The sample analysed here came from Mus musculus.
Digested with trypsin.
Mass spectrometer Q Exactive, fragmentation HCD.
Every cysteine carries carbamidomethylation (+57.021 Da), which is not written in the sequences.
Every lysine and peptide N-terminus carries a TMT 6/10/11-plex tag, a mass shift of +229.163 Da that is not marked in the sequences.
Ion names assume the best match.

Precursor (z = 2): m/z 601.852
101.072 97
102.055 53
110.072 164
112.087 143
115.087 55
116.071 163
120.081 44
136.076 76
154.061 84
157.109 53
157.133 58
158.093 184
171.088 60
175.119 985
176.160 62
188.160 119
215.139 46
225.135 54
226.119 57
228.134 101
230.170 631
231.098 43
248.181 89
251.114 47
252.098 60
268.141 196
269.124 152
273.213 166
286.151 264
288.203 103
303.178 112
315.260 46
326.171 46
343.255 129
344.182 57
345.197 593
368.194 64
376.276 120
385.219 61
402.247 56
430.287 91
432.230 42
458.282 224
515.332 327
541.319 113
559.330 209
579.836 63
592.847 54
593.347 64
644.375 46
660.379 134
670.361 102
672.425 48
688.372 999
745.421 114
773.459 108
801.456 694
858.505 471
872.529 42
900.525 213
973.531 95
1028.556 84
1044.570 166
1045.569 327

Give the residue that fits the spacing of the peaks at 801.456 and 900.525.
Observed difference: 99.069. Matching residue: valine (V). Residue mass: 99.068.

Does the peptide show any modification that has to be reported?
No.

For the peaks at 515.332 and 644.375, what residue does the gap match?
A difference of 129.043 is observed; it matches glutamate (E), residue mass 129.043.

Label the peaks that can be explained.
175.119 y1
303.178 y2
402.247 y3
515.332 y4
644.375 y5
745.421 y6
858.505 y7
345.197 b1
458.282 b2
559.330 b3
688.372 b4
801.456 b5
900.525 b6
157.109 y1-H2O
158.093 y1-NH3
286.151 y2-NH3
385.219 y3-NH3
541.319 b3-H2O
670.361 b4-H2O
430.287 a2
660.379 a4
773.459 a5
872.529 a6
592.847 precursor-H2O++
215.139 internal-LT
228.134 internal-VQ
231.098 internal-TE
326.171 internal-LTE-H2O
344.182 internal-LTE
101.072 immonium Q
102.055 immonium E
112.087 immonium R-NH3
230.170 whole tag
593.347 precursor-H2O++ 13C

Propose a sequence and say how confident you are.
DLTELVQR (99%)